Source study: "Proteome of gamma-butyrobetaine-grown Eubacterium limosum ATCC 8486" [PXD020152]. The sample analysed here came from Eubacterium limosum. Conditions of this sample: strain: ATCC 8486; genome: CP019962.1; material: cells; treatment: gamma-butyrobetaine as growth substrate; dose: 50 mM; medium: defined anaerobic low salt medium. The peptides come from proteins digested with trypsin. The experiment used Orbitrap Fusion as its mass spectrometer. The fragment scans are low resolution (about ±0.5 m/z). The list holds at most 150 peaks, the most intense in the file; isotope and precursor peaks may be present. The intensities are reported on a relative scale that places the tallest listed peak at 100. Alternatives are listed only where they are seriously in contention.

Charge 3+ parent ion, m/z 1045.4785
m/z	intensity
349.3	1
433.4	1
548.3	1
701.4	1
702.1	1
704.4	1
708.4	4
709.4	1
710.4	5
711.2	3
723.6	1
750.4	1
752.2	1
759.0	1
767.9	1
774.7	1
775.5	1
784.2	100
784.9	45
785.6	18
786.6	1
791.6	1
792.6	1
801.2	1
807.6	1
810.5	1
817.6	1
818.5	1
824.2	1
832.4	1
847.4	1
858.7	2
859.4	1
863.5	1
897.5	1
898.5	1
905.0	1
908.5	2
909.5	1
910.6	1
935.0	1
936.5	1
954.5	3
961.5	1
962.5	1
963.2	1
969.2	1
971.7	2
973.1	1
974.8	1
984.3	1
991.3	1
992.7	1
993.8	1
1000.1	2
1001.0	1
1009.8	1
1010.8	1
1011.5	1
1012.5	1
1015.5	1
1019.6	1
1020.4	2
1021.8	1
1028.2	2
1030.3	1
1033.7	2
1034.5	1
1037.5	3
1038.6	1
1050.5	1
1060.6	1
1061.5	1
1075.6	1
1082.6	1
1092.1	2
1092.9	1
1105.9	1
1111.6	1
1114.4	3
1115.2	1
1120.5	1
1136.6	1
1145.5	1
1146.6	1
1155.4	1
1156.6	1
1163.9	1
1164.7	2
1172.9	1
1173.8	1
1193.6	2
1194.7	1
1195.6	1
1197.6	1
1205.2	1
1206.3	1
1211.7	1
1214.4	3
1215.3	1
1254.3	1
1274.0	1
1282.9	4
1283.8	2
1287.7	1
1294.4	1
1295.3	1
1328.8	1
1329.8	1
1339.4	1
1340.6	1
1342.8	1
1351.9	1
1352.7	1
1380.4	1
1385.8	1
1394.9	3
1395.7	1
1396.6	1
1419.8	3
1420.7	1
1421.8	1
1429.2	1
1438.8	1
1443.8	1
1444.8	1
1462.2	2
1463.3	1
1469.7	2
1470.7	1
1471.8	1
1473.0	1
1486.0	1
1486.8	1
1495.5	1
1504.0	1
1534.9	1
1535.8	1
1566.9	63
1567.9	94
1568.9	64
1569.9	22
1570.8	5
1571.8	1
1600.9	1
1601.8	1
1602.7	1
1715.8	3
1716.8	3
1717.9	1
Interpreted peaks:
y6	708.4
y8 +TV	908.5
y9 +E	1037.5
y13	1419.8
y13 2+	710.4
y23 2+	1282.9
b15	1715.8
b15 2+	858.7
b18 2+ +PEG	1000.1
b20 2+ +VE	1114.4
b21 2+ +T	1164.7
b22 2+ +V	1214.4
y6 13C	709.4
y8 13C	909.5
y9 13C	1038.6
y13 13C	1420.7
b15 13C	1716.8
Sequence: LVMNLGYSHPVEMEDPEGVETVC[+57.0215]DGQTK
Chance of being right: 90%
PTMs: carbamidomethylation on C23 | Formula: C132H208N34O48S3 | Bond coverage: 7 of 27 | Organism: Eubacterium limosum | Neutral mass: 3133.414 Da | Order taken from the database: L1-L5, G6-D15, P16-G18, C23-K28